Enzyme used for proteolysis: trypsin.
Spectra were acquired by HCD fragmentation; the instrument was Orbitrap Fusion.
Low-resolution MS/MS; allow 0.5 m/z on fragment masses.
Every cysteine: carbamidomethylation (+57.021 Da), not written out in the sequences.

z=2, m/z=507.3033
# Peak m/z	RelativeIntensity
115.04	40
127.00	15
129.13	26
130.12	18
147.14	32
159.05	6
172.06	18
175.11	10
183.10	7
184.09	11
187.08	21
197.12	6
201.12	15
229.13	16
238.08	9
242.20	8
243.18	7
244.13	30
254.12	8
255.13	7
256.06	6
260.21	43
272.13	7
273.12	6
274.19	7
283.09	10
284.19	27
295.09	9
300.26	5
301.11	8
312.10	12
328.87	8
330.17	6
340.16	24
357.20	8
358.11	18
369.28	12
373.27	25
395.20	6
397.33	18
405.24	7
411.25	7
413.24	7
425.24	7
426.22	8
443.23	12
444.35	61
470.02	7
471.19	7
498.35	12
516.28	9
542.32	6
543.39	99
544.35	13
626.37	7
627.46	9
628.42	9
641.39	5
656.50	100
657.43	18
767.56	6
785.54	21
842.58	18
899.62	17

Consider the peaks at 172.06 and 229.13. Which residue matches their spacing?
A gap of 57.07 fits glycine (G), residue mass 57.02.

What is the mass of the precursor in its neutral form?
A neutral mass of 1012.592 Da follows from (m/z − 1.00728) × 2.

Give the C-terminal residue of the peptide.
That is lysine (K).

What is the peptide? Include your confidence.
GGGGEIVALLK
P(correct): 99%

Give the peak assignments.
147.14 y1, 260.21 y2, 373.27 y3, 444.35 y4, 543.39 y5, 272.13 y5(2+), 656.50 y6, 328.87 y6(2+), 785.54 y7, 842.58 y8, 899.62 y9, 115.04 b2, 172.06 b3, 229.13 b4, 358.11 b5, 471.19 b6, 641.39 b8, 129.13 y1-H2O, 242.20 y2-H2O, 767.56 y7-H2O, 340.16 b5-H2O, 201.12 a4, 330.17 a5, 443.23 a6, 542.32 a7, 498.35 prec-H2O(2+), 544.35 y5+i, 657.43 y6+i

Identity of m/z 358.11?
At m/z 358.11 the ion is b5, which denotes the first 5 residues (GGGGE), charge 1+.

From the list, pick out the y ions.
y1, y2, y3, y4, y5, y6, y7, y8 and y9.

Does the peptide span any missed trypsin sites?
Count: 0.